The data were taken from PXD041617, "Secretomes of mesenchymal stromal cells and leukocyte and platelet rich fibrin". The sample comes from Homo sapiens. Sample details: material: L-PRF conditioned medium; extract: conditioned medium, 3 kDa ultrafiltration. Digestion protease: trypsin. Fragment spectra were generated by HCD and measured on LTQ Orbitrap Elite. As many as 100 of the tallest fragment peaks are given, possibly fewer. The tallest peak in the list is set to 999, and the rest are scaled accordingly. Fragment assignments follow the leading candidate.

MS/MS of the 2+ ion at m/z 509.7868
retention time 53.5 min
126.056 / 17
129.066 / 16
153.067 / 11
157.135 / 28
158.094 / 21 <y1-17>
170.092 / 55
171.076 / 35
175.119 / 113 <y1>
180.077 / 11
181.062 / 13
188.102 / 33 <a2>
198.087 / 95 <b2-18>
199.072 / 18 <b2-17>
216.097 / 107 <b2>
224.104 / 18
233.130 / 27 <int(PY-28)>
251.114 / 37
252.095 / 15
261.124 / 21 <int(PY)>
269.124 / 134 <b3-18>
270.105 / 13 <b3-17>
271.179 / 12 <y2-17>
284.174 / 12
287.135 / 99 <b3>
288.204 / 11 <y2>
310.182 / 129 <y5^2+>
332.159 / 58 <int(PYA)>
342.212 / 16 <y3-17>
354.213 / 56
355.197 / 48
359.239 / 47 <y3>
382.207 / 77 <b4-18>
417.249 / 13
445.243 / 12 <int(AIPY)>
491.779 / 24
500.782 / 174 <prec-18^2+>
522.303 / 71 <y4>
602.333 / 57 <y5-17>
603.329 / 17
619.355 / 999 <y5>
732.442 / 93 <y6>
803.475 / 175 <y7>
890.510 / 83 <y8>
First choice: QSAIPYALR (prob. 99%)
Elemental formula: C46H75N13O13 | Precursor mass error: -1.7 ppm | Bonds covered: 8 of 8 | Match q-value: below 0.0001 | Precursor neutral mass: 1017.559 Da